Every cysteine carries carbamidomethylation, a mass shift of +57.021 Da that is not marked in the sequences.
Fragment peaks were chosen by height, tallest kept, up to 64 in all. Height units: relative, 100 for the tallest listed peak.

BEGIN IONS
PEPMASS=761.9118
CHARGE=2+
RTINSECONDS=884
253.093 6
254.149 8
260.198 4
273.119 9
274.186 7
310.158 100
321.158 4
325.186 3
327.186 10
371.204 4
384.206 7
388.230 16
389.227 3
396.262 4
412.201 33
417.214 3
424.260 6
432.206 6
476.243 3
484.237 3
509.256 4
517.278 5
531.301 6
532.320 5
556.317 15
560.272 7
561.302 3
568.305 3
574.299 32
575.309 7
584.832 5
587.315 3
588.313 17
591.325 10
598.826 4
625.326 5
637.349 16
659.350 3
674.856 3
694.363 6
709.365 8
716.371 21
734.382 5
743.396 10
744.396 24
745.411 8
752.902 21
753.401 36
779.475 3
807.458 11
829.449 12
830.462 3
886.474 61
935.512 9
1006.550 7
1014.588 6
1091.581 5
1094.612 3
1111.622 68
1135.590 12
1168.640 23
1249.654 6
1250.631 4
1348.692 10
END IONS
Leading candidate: K[+226.0776]GPKGLQAENVR, probability 90%
Modifications: biotinylation on K1
Chemical formula: C65H111N21O19S
Mass error: +0.3 ppm
Explained intensity: 60%
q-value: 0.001
Measured neutral mass: 1521.809 Da
Matched peaks: 1111.622 -> y10, 886.474 -> y8, 753.401 -> parent-NH3++, 412.201 -> b2, 1168.640 -> y11, 752.902 -> parent-H2O++, 716.371 -> y6, 588.313 -> y5, 637.349 -> b4, 388.230 -> y3, 556.317 -> y10++, 1135.590 -> b9, 829.449 -> y7, 807.458 -> b6, 327.186 -> a1, 1348.692 -> b11, 935.512 -> b7, 274.186 -> y2, 1006.550 -> b8, 384.206 -> a2, 694.363 -> b5, 1249.654 -> b10, 1014.588 -> y9, 625.326 -> b10++, 517.278 -> y4, 584.832 -> y11++, 396.262 -> internal-PKGL, 509.256 -> b3, 371.204 -> y3-NH3, 674.856 -> b11++, 568.305 -> b9++, 1094.612 -> y10-NH3

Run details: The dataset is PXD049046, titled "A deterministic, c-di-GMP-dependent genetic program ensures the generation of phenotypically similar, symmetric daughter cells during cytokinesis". Species of origin: Myxococcus xanthus. Recorded for this sample: material: cells; treatment: biotin 100 µM and cephalexin 35 µg/ml; time: 4 h; medium: 1% CTT liquid medium; extract: streptavidin enrichment of biotinylated proteins, on-bead tryptic digest. The digesting enzyme was trypsin. Setup: Orbitrap Exploris 480, HCD.